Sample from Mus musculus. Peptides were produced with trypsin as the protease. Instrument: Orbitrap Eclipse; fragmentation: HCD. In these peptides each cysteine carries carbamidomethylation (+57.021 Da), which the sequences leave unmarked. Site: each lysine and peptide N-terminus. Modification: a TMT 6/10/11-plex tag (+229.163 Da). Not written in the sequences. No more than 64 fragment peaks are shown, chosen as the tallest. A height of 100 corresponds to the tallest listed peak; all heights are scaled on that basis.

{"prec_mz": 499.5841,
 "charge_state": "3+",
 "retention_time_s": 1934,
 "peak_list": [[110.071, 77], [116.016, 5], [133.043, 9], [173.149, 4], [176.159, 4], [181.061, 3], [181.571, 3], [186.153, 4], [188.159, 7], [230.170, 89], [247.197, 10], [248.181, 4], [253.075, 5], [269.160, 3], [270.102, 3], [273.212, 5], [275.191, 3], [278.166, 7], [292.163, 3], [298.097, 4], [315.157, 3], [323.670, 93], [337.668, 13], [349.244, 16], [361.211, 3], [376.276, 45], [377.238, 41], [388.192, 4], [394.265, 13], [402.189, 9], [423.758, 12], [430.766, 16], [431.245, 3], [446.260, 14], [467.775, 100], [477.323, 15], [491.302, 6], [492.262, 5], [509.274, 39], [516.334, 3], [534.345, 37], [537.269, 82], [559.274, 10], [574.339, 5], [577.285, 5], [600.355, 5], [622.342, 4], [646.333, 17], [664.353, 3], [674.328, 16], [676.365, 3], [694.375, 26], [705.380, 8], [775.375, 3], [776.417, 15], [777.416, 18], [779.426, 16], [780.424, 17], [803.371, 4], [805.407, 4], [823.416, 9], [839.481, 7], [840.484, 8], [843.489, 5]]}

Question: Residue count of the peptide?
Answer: A total of 8 residues.

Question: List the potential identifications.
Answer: FCHECGTK
Reliability: 99%

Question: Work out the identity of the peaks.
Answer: 110.071 = imm. H | 133.043 = imm. C(cam) | 230.170 = whole tag | 270.102 = int CH-CO | 298.097 = int CH | 337.668 = b3++ | 349.244 = a1 | 376.276 = y1 | 377.238 = b1 | 402.189 = b4++ | 477.323 = y2 | 509.274 = a2 | 516.334 = y3-H2O | 534.345 = y3 | 537.269 = b2 | 646.333 = a3 | 674.328 = b3 | 676.365 = y4-H2O | 694.375 = y4 | 775.375 = a4 | 803.371 = b4 | 805.407 = y5-H2O | 823.416 = y5